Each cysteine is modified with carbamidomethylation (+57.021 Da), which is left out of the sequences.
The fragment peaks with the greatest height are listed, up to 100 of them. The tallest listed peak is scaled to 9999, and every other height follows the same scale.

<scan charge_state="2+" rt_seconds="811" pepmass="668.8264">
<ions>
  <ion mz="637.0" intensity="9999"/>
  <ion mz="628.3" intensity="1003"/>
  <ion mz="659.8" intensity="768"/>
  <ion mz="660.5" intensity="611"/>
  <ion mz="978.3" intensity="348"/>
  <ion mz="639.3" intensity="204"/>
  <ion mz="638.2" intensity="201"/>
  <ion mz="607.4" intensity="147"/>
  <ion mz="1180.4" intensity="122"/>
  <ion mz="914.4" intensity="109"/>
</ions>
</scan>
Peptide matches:
1) RPGSM(+15.99)GAASFPSR | 0.60
Measured neutral mass: 1335.638 Da
Labelled peaks:
prec-H2O^2 659.8
b10 978.3

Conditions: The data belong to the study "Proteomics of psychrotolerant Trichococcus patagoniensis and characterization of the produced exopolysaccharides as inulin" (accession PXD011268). Source organism: Trichococcus patagoniensis. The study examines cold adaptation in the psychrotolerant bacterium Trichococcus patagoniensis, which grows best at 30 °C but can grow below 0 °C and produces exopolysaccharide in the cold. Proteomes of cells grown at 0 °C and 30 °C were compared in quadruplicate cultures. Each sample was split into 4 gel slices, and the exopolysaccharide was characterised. Conditions of this sample: strain: DSM 18806T; material: cells; treatment: growth at 30 °C; extract: French press lysate, in-gel tryptic digest; fraction: gel slice d. The proteins were cleaved with trypsin. Precursors were fragmented using CID; instrument: LTQ Orbitrap. MS2 resolution: low (0.5 m/z tolerance).